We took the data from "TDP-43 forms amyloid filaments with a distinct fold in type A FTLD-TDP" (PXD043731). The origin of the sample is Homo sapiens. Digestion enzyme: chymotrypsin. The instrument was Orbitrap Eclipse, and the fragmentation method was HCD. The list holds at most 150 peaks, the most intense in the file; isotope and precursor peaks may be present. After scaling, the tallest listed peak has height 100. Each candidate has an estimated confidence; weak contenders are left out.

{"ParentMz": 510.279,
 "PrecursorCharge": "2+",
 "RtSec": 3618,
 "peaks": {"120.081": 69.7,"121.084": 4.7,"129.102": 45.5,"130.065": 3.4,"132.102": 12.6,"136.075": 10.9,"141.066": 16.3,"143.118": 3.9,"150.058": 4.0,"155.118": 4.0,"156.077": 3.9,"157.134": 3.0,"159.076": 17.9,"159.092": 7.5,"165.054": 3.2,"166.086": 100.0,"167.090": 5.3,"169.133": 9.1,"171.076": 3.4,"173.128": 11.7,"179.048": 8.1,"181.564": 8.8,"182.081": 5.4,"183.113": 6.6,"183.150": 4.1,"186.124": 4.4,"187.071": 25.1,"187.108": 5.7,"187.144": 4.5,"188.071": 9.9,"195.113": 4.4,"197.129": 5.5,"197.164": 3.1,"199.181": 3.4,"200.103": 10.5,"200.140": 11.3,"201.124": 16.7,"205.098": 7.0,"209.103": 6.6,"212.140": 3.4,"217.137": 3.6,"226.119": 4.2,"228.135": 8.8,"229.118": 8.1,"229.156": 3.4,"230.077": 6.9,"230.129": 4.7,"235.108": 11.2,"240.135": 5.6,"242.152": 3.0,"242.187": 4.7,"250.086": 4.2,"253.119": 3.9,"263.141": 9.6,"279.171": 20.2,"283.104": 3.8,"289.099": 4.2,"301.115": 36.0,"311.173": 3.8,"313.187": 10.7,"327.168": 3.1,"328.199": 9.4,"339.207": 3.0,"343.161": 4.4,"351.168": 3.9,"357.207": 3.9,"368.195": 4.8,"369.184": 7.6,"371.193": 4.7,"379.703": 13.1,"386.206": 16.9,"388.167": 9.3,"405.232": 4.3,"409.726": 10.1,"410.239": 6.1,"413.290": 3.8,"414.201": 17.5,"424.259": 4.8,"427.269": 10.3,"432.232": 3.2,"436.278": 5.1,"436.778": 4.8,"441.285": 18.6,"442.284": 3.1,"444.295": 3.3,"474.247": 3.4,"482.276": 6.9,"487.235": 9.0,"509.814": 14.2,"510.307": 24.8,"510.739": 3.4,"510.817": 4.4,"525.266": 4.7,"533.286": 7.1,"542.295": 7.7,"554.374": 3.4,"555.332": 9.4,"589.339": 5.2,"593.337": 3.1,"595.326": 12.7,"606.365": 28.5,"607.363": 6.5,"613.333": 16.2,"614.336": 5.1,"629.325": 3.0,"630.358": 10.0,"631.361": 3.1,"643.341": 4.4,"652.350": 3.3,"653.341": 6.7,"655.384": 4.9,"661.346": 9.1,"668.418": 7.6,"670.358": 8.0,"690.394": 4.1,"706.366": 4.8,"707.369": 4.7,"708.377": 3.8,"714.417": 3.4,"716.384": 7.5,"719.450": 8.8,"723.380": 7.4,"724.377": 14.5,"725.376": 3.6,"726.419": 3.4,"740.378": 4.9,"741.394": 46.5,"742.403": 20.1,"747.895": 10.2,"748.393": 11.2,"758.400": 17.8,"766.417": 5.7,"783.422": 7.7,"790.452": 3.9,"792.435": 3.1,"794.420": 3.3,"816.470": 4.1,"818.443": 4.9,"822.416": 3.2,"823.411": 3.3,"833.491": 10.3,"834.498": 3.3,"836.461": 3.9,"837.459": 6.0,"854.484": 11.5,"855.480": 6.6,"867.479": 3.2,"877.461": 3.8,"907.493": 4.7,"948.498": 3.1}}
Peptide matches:
  ADNIKAQLF (prob. 0.99)
Elemental formula: C46H74N12O14; Monoisotopic mass: 1018.5447 Da; Cleavages seen: 7 of 8; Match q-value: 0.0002; Protein: Ras-related protein Rab-24 (RAB24, Q969Q5); Position in protein: 143-151; Stretches of unproven order: A1-D2
Fragment assignments: 120.081 [imm F]; 121.084 [imm F iso1]; 159.076 [a2+]; 166.086 [y1+]; 167.090 [y1+ iso1]; 187.071 [b2+]; 200.103 [internal-AQ]; 200.140 [internal-KA]; 228.135 [internal-NI]; 230.077 [internal-DN]; 242.152 [internal-QL]; 242.187 [internal-IK]; 263.141 [b5-NH3++]; 279.171 [y2+]; 283.104 [b3-H2O+]; 301.115 [b3+]; 313.187 [internal-AQL]; 328.199 [internal-KAQ]; 343.161 [internal-DNI]; 371.193 [b7++]; 386.206 [a4+]; 414.201 [b4+]; 427.269 [internal-NIKA]; 441.285 [internal-IKAQ]; 442.284 [internal-IKAQ iso1]; 525.266 [b5-NH3+]; 542.295 [b5+]; 589.339 [y5-NH3+]; 595.326 [b6-H2O+]; 606.365 [y5+]; 607.363 [y5+ iso1]; 613.333 [b6+]; 614.336 [b6+ iso1]; 719.450 [y6+]; 723.380 [b7-H2O+]; 724.377 [b7-NH3+]; 725.376 [b7-NH3+ iso1]; 741.394 [b7+]; 742.403 [b7+ iso1]; 816.470 [y7-NH3+]; 833.491 [y7+]; 834.498 [y7+ iso1]; 836.461 [b8-H2O+]; 837.459 [b8-NH3+]; 854.484 [b8+]; 855.480 [b8+ iso1]